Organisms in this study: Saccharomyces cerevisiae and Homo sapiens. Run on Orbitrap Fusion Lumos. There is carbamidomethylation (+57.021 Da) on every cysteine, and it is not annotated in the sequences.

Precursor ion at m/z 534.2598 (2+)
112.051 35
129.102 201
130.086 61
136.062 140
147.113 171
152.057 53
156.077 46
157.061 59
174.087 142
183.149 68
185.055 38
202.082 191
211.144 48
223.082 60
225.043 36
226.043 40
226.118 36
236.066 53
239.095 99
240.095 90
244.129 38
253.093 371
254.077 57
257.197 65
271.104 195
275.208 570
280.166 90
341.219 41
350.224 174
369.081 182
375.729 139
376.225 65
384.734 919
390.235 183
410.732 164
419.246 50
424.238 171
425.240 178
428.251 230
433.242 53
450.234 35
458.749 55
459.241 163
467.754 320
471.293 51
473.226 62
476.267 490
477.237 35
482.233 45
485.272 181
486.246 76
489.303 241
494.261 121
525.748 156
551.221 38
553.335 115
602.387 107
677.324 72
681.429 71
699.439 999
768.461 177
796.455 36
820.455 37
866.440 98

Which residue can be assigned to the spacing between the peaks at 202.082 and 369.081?
Taking the difference yields 166.999, in agreement with serine (S) with phosphorylation, residue mass 166.998.

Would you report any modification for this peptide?
Yes; phosphorylation on S3.

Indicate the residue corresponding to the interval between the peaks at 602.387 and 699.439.
Difference 97.052, in line with proline (P) (residue mass 97.053).

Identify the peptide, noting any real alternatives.
1. NSS(ph)PIVDKK	99%

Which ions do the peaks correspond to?
y1-H2O: 129.102
y1-NH3: 130.086
y1: 147.113
a2: 174.087
int. PI-CO: 183.149
b2-NH3: 185.055
b2: 202.082
int. PI: 211.144
int. DK: 244.129
y2-H2O: 257.197
b3-H3PO4: 271.104
y2: 275.208
y6-H2O(2+): 341.219
y6(2+): 350.224
b3: 369.081
y7-H3PO4(2+): 384.734
y3: 390.235
int. PIVD: 425.240
y8-H3PO4(2+): 428.251
y4-H2O: 471.293
y8(2+): 477.237
parent-H3PO4(2+): 485.272
y4: 489.303
parent-NH3(2+): 525.748
int. PIVDK: 553.335
y5: 602.387
y6-H2O: 681.429
y6: 699.439
y7-H3PO4: 768.461
y7: 866.440